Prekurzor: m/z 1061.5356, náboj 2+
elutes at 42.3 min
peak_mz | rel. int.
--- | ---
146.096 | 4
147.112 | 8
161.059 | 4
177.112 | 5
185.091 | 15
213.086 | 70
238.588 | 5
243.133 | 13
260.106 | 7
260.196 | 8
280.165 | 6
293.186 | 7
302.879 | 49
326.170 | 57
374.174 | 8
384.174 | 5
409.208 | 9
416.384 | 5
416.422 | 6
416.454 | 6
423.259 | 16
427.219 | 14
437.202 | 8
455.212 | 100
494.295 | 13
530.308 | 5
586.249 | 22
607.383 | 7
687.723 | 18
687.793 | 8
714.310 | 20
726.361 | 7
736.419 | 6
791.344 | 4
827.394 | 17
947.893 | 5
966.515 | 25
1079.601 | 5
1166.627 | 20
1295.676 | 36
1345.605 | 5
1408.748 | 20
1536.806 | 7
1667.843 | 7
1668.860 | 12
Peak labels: y1 (147.112), a2 (185.091), b2 (213.086), internal-LE (243.133), internal-MQ (260.106), y2 (260.196), b3 (326.170), internal-LEM (374.174), y3 (423.259), a4 (427.219), b4-H2O (437.202), b4 (455.212), y4 (494.295), b5 (586.249), y5 (607.383), b6 (714.310), y6 (736.419), b7 (827.394), y8 (966.515), y9 (1079.601), y10 (1166.627), y11 (1295.676), y12 (1408.748), y13 (1536.806), y14 (1667.843), y14 iso1 (1668.860)
Proposed peptide: (+26)-ADLEMQIESLTEELAYLK
Confidence in the match: highly likely, 90%
Modified residues: an acetaldehyde adduct on the N-terminus; Calculated monoisotopic mass: 2121.0551 Da; Intensity explained: 77%; Cleavages seen: 15 of 17; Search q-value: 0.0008; Observed mass: 2121.057 Da; Residues whose order the peaks leave open: A1-D2, T11-E12

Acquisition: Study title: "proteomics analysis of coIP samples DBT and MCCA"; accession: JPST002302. The sample was sourced from Mus musculus. Proteolysis: trypsin. Tandem mass spectra were obtained on Q Exactive by means of HCD fragmentation.